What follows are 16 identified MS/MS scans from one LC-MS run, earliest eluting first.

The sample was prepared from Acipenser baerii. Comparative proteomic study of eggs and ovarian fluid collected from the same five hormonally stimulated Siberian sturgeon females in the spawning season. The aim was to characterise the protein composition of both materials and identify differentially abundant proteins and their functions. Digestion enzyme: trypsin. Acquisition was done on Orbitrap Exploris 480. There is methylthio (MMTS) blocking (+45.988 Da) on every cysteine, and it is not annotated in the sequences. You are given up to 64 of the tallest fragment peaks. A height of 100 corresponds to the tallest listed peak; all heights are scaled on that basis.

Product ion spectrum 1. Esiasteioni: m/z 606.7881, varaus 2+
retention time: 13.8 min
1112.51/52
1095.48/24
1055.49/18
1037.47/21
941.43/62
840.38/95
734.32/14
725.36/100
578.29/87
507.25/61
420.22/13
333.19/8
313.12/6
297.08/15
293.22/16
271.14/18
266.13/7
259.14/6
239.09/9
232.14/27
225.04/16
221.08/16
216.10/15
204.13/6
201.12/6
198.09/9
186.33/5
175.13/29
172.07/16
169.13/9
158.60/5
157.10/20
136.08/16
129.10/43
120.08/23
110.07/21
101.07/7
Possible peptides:
#1 VGNTDFASSSAR picked at isotope +1 | 0.99
PTMs: none; Molecular formula: C49H78N16O20; Bond coverage: 10 of 11; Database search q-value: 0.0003
Labelled peaks: 725.36: y7, 840.38: y8, 578.29: y6, 941.43: y9, 507.25: y5, 1112.51: y11, 129.10: a2, 1095.48: y11-NH3, 120.08: F immonium, 1037.47: b11, 157.10: b2, 271.14: b3, 1055.49: y10, 172.07: int(GN), 216.10: int(NT), 420.22: y4, 198.09: int(NT-H2O), 333.19: y3

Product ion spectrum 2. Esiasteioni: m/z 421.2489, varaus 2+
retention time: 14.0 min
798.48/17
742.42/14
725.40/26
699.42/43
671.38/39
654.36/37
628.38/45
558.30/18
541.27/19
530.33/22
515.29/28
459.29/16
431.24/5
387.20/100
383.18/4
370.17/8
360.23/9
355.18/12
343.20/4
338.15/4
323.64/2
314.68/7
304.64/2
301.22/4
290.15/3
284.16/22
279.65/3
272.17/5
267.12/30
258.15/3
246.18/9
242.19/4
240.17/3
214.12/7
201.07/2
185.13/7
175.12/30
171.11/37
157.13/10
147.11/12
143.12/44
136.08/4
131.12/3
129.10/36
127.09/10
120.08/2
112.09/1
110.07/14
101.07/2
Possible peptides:
#1 VALK[Carbamyl]PDR | 0.90
PTMs: carbamylation on K4; Molecular formula: C36H64N12O11; Bond coverage: 6 of 6; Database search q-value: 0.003; Protein match: Vitellogenin (EOD39_12989, A0A662YPP2)
Labelled peaks: 387.20: y3, 143.12: a2, 671.38: y5, 171.11: b2, 654.36: y5-NH3, 175.12: y1, 725.40: y6-NH3, 541.27: y4-NH3, 558.30: y4, 742.42: y6, 157.13: int(AL-CO), 370.17: y3-NH3, 185.13: int(AL), 279.65: y4 2+, 290.15: y2, 112.09: R-NH3 immonium

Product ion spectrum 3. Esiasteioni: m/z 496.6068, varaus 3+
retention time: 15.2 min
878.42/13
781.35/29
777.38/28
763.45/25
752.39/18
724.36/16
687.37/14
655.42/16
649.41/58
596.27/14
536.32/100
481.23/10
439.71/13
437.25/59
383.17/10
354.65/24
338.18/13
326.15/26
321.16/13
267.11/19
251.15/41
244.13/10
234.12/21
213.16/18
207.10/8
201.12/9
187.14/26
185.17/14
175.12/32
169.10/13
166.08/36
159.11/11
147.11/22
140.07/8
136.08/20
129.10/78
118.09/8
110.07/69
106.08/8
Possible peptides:
#1 IHETDKNIVVYR picked at isotope +1 | 0.99
PTMs: none; Molecular formula: C66H107N19O20; Bond coverage: 10 of 11; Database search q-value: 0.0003; Protein match: 6-pyruvoyl tetrahydrobiopterin synthase (EOD39_1733, A0A444U8M2)
Labelled peaks: 536.32: y4, 110.07: H immonium, 437.25: y3, 649.41: y5, 251.15: b2, 175.12: y1, 763.45: y6, 136.08: Y immonium, 267.11: int(HE), 213.16: int(IV), 724.36: b6, 687.37: y11 2+, 596.27: b5, 185.17: int(IV-CO), 321.16: y2-NH3, 338.18: y2, 244.13: int(DK), 481.23: b4

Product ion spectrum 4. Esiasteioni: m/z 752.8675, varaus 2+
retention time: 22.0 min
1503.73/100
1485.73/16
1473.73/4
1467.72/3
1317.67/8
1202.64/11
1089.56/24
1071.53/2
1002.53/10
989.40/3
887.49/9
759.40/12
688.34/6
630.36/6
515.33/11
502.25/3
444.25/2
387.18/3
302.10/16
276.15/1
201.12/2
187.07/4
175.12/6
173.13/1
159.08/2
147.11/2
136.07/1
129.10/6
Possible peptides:
#1 GEDLSDKEDGGIIR picked at isotope +1 | 0.99
PTMs: none; Molecular formula: C61H102N18O26; Bond coverage: 9 of 13; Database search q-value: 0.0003
Labelled peaks: 1503.73: prec, 1089.56: y10, 302.10: b3, 759.40: y7, 515.33: y5, 1202.64: y11, 1002.53: y9, 887.49: y8, 1317.67: y12, 630.36: y6, 175.12: y1, 187.07: b2, 989.40: b9, 1071.53: y10-H2O, 201.12: int(LS), 444.25: y8 2+, 159.08: a2, 173.13: int(LS-CO)

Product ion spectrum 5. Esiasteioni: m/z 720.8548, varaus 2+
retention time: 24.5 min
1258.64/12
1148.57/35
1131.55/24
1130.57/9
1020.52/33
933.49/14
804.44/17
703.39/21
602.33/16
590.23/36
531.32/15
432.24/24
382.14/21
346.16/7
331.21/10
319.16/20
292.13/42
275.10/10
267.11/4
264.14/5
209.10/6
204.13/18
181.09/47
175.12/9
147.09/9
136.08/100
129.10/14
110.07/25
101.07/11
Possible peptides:
#1 YQQSETTAVLDGK picked at isotope +1 | 0.99
PTMs: none; Molecular formula: C61H98N16O24; Bond coverage: 9 of 12; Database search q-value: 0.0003; Protein match: Methylosome subunit pICln (CLNS1A, A0AAD8CHI4)
Labelled peaks: 136.08: Y immonium, 292.13: b2, 1148.57: y11, 1020.52: y10, 1131.55: y11-NH3, 432.24: y4, 703.39: y7, 319.16: y3, 204.13: y2, 804.44: y8, 531.32: y5, 933.49: y9, 1258.64: y12-H2O, 101.07: Q immonium, 275.10: b2-NH3, 1130.57: y11-H2O, 264.14: a2

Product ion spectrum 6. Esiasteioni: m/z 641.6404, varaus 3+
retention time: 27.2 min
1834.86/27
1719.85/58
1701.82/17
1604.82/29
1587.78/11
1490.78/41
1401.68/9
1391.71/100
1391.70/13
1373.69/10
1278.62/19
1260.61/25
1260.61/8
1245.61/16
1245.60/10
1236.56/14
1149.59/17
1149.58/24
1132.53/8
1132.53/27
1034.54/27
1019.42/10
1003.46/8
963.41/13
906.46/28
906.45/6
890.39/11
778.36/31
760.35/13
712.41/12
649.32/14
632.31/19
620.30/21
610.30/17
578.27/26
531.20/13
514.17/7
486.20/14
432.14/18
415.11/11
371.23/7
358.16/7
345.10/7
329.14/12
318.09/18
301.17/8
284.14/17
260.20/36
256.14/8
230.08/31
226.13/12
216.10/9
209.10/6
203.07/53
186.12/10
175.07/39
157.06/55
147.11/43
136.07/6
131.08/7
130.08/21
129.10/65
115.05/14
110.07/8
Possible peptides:
#1 SDDNVLEDKKEMEEIK picked at isotope +1 | 0.99
PTMs: none; Molecular formula: C79H132N20O33S; Bond coverage: 13 of 15; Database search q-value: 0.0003; Protein match: Histone-binding protein N1/N2 (EOD39_6539, A0A444U9T8)
Labelled peaks: 1391.71: y11, 1719.85: y14, 203.07: b2, 147.11: y1, 1490.78: y12, 175.07: a2, 260.20: y2, 230.08: int(DN), 778.36: y6, 1604.82: y13, 906.46: y7, 1034.54: y8, 1834.86: y15, 1260.61: y10-H2O, 1278.62: y10, 432.14: b4, 318.09: b3, 1701.82: y14-H2O, 1149.59: y9, 649.32: y5, 531.20: b5, 760.35: y6-H2O, 329.14: int(DNV), 415.11: b4-NH3, 1587.78: y13-NH3, 1373.69: y11-H2O, 371.23: y3-H2O, 358.16: int(LED), 345.10: int(DDN), 514.17: b5-NH3

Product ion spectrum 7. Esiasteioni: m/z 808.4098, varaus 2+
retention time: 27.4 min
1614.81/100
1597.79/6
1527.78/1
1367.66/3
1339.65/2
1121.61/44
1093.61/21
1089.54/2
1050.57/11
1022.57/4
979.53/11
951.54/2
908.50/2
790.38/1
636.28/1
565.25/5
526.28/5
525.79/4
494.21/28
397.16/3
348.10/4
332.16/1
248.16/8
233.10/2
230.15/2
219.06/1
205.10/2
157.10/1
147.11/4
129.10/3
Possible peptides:
#1 SPAGGRPTLAAAAPCTK picked at isotope +1 | 0.99
PTMs: only the fixed ones; Molecular formula: C67H115N21O21S2; Bond coverage: 9 of 16; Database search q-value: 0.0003
Labelled peaks: 1614.81: prec, 1121.61: b13, 494.21: y4, 1093.61: a13, 979.53: b11, 1050.57: b12, 248.16: y2, 565.25: y5, 526.28: b6, 1022.57: a12, 525.79: b12 2+, 348.10: int(PCT), 147.11: y1, 1367.66: b15, 129.10: y1-H2O, 397.16: y3, 908.50: b10, 230.15: y2-H2O, 1089.54: y11, 951.54: a11, 636.28: y6, 1527.78: y16, 157.10: a2

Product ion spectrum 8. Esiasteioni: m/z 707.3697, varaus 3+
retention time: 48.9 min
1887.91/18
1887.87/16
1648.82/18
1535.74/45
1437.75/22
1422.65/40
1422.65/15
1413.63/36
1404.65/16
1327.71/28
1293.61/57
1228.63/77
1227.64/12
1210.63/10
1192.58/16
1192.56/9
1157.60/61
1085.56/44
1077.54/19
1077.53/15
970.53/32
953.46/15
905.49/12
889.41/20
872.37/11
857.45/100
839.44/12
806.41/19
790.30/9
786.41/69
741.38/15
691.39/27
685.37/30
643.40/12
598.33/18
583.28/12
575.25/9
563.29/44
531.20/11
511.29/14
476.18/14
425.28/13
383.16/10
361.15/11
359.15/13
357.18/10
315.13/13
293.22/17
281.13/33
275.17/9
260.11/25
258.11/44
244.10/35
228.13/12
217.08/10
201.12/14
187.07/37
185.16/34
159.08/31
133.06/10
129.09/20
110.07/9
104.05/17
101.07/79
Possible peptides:
#1 VLQEILETDGDVDKPSGFR picked at isotope +2 | 0.90
PTMs: none; Molecular formula: C92H148N24O33; Bond coverage: 11 of 18; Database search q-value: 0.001
Labelled peaks: 101.07: Q immonium, 1293.61: y12, 1535.74: y14, 563.29: y5, 691.39: y6, 806.41: y7, 1648.82: y15, 1887.91: y17-H2O, 1404.65: y13-H2O, 1422.65: y13, 953.46: y17 2+, 1077.53: y10, 905.49: y8, 1192.56: y11

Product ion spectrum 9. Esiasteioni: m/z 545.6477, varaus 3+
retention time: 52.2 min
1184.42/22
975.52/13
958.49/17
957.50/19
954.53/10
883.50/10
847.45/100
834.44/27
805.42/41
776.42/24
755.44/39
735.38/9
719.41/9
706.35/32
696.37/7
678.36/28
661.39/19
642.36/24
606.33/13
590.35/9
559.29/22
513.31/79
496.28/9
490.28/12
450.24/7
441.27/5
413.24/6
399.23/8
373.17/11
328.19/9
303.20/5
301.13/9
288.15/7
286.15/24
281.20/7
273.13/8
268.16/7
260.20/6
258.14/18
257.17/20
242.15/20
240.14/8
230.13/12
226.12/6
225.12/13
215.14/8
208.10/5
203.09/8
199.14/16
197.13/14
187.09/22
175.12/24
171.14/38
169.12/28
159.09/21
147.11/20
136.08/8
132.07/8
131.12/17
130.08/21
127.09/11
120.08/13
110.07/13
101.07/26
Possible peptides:
#1 VVEIAPAAQLEPQLR picked at isotope +1 | 0.99
PTMs: none; Molecular formula: C73H124N20O22; Bond coverage: 9 of 14; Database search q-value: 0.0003; Protein match: Pyruvate carboxylase (Pc, A0AAD8CRJ9)
Labelled peaks: 513.31: y4, 755.44: y6, 101.07: Q immonium, 642.36: y5, 175.12: y1, 199.14: b2, 954.53: y8, 883.50: y7, 496.28: y4-NH3, 328.19: b3, 441.27: b4

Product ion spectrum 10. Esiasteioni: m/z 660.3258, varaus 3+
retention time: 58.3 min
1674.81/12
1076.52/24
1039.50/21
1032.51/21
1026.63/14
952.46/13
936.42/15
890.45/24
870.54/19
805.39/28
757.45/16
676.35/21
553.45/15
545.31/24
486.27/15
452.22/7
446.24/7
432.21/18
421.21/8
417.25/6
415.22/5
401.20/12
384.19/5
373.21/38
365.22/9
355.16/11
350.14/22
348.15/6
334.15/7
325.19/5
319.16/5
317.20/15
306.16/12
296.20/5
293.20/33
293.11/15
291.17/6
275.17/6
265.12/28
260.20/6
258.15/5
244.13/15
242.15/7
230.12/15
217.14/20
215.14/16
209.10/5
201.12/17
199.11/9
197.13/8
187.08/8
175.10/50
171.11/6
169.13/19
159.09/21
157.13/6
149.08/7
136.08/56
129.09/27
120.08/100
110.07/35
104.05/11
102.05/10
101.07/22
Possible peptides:
#1 KEDIPEQVSFEMIDAAR picked at isotope +1 | 0.90
PTMs: none; Molecular formula: C85H136N22O30S; Bond coverage: 8 of 16; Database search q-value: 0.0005
Labelled peaks: 120.08: F immonium, 805.39: y7, 545.31: y5, 101.07: Q immonium, 1039.50: y9, 676.35: y6, 317.20: y3, 486.27: b4, 952.46: y8, 355.16: b3-H2O, 104.05: M immonium, 258.15: b2

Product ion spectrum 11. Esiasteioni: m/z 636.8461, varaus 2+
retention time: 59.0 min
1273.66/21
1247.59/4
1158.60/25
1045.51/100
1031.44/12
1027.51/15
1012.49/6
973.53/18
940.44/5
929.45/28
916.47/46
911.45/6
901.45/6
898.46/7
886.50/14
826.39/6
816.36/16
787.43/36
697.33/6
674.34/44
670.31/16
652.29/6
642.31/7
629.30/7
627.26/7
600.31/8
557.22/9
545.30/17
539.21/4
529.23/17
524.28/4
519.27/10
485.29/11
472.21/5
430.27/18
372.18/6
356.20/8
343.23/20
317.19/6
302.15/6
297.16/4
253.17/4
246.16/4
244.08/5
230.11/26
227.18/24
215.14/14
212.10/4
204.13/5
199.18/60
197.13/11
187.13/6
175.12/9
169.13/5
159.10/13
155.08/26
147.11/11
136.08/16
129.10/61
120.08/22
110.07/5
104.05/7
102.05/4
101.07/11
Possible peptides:
#1 ILEEIEDLAAR picked at isotope +1 | 0.99
PTMs: none; Molecular formula: C55H94N14O20; Bond coverage: 9 of 10; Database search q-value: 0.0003; Protein match: Dolichyl-diphosphooligosaccharide--protein glycosyltransferase subunit 2 (RPN2, A0AAD8CVW1)
Labelled peaks: 1045.51: y9, 199.18: a2, 916.47: y8, 674.34: y6, 787.43: y7, 1158.60: y10, 227.18: b2, 545.30: y5, 1027.51: y9-H2O, 175.12: y1, 898.46: y8-H2O, 317.19: y3, 372.18: int(LEE), 246.16: y2

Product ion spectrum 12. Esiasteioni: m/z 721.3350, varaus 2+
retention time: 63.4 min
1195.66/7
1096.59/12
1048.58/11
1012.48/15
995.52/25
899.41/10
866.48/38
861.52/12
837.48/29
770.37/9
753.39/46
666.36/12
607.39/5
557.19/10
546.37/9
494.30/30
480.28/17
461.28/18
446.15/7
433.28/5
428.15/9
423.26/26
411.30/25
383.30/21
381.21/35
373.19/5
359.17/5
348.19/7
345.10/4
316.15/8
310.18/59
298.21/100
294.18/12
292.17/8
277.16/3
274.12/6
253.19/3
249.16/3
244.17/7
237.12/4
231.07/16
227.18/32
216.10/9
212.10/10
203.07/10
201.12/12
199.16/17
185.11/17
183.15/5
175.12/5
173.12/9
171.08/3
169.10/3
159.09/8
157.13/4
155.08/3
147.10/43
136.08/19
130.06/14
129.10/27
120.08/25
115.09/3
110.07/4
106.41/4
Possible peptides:
#1 DDNTEISWVSFK picked at isotope +1 | 0.99
PTMs: none; Molecular formula: C64H93N15O23; Bond coverage: 8 of 11; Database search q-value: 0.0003; Protein match: Coactosin-like protein (COTL1, A0AAD8D425)
Labelled peaks: 753.39: y6, 866.48: y7, 381.21: y3, 120.08: F immonium, 995.52: y8, 480.28: y4, 666.36: y5, 294.18: y2, 203.07: a2, 557.19: b5-H2O, 428.15: b4-H2O, 159.09: W immonium, 446.15: b4, 345.10: b3, 277.16: y2-NH3

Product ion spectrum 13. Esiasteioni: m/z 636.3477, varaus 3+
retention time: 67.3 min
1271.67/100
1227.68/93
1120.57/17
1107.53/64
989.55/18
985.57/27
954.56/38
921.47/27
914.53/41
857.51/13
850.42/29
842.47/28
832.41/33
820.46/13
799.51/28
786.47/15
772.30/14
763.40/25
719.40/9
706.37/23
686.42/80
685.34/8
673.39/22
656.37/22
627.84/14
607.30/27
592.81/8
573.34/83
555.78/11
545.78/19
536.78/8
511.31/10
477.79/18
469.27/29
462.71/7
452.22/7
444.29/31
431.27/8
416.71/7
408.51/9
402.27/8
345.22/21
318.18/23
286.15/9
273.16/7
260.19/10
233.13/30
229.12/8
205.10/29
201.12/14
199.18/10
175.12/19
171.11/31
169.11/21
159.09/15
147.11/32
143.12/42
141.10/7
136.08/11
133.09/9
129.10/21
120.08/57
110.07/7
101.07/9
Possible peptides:
#1 VRGYMVGSAADLLEVGLR picked at isotope +1 | 0.99
PTMs: none; Molecular formula: C83H140N24O25S; Bond coverage: 12 of 17; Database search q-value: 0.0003; Protein match: Vitellogenin (EOD39_12989, A0A662YPP2)
Labelled peaks: 573.34: y5, 686.42: y6, 1107.53: b11, 120.08: b2-NH3 2+, 143.12: int(GL-CO), 914.53: y8, 832.41: b8-H2O, 444.29: y4, 171.11: int(GL), 850.42: b8, 799.51: y7, 921.47: b9, 985.57: y9, 607.30: b5, 763.40: b7, 706.37: b6, 345.22: y3, 175.12: y1, 201.12: int(DL-CO), 136.08: Y immonium, 229.12: int(DL), 416.71: b8-H2O 2+, 452.22: b9-H2O 2+

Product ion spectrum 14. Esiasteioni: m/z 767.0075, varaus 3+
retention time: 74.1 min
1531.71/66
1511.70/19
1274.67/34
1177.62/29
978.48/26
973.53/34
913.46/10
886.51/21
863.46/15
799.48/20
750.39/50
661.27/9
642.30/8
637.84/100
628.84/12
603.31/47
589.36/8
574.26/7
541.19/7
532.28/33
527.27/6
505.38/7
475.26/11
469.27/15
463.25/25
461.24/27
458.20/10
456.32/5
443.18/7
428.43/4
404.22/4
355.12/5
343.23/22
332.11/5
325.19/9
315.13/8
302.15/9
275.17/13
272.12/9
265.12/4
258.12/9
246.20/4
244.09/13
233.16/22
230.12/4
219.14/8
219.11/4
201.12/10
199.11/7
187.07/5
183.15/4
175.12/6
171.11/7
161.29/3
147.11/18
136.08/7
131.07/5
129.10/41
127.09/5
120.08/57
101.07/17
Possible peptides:
#1 GVDESCIQQDAQDLFAAGEQK picked at isotope +1 | 0.90
PTMs: only the fixed ones; Molecular formula: C94H148N26O37S2; Bond coverage: 9 of 20; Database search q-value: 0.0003
Labelled peaks: 1531.71: y14-NH3, 120.08: F immonium, 750.39: y7, 603.31: y6, 129.10: a2, 532.28: y5, 461.24: y4, 978.48: y9, 101.07: Q immonium, 863.46: y8, 275.17: y2, 272.12: b3, 258.12: y5-NH3 2+, 315.13: int(QDA), 332.11: int(DES), 404.22: y3

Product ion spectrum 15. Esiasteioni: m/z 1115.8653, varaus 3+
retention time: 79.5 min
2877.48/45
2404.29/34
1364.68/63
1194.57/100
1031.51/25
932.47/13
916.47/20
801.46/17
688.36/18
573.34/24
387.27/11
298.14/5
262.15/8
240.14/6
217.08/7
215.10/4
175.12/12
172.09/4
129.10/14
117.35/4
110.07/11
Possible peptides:
#1 TDEKPVFSVDTIANSENMGIYDDIDADVLR picked at isotope +3 | 0.85
#2 another sequence or form | 0.15
PTMs: none; Molecular formula: C143H224N36O54S; Bond coverage: 10 of 29; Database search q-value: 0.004
Labelled peaks: 1194.57: y10, 1364.68: y12, 1031.51: y9, 573.34: y5, 916.47: y8, 688.36: y6, 801.46: y7, 175.12: y1, 387.27: y3, 217.08: b2, 215.10: int(VD)

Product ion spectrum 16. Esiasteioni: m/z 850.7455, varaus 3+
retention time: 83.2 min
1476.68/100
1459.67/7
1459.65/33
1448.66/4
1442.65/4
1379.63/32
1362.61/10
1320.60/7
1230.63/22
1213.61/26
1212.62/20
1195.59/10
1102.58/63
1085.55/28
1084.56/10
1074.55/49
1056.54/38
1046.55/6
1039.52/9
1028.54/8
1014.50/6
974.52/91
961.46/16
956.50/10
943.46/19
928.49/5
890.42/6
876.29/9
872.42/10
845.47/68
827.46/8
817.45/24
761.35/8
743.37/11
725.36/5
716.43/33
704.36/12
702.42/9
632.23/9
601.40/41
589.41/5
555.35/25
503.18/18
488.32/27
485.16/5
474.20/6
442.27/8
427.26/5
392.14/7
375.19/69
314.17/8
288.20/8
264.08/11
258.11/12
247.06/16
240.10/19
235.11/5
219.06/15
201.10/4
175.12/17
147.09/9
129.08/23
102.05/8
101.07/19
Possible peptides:
#1 EQN[Deamidated]FKLEALPCQQEEDLLSLR | 0.95
PTMs: deamidation on N3; Molecular formula: C109H176N28O38S2; Bond coverage: 14 of 20; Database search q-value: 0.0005
Labelled peaks: 1476.68: y12, 974.52: y8, 845.47: y7, 1102.58: y9, 1074.55: b9, 601.40: y5, 1056.54: b9-H2O, 1459.65: y12-NH3, 716.43: y6, 1379.63: y11, 1085.55: y9-NH3, 488.32: y4, 1213.61: y10-NH3, 1230.63: y10, 1212.62: y10-H2O, 240.10: b2-H2O, 943.46: b8-H2O, 101.07: Q immonium, 503.18: b4-NH3, 175.12: y1, 247.06: int(PC), 961.46: b8, 219.06: int(PC-CO), 258.11: b2, 743.37: b6-H2O, 956.50: y8-H2O, 1084.56: y9-H2O, 1362.61: y11-NH3, 872.42: b7-H2O, 102.05: a1, 442.27: int(KLEA), 827.46: y7-H2O, 288.20: y2, 1320.60: b11, 1046.55: a9, 890.42: b7, 427.26: int(LEAL), 1448.66: b12